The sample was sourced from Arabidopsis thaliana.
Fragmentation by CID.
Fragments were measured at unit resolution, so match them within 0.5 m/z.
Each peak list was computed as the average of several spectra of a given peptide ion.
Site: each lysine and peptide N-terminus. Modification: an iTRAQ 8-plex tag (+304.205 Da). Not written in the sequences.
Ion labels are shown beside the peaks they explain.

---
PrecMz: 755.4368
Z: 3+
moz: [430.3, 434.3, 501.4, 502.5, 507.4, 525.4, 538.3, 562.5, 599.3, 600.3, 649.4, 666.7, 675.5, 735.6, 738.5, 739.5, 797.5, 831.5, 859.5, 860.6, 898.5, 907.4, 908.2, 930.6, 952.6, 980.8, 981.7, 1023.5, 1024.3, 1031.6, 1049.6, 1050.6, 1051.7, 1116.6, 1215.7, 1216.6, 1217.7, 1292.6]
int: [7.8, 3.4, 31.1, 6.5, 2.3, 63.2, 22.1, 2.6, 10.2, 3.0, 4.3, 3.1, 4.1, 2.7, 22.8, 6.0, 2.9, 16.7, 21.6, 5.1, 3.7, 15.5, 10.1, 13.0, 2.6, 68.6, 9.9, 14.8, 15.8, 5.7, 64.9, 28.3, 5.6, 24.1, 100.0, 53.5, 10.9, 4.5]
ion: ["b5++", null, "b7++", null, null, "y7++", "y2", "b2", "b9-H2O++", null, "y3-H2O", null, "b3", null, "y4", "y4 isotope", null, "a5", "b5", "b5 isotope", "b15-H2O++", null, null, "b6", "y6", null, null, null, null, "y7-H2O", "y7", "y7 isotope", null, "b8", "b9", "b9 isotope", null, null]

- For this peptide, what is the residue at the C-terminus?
  Lysine, K.

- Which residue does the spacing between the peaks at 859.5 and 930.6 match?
  The step is 71.1; alanine (A) has residue mass 71.0 and matches it.

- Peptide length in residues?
  Its length is 16 residues.

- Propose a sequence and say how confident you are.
  EQLALAADVPLTAESK
Probability correct: 99%

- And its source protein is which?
  Acyl carrier protein 4, chloroplastic (ACP4, Q9SW21), residues 65 to 80.

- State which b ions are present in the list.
  b2, b3, b5, b6, b7, b8 and b9.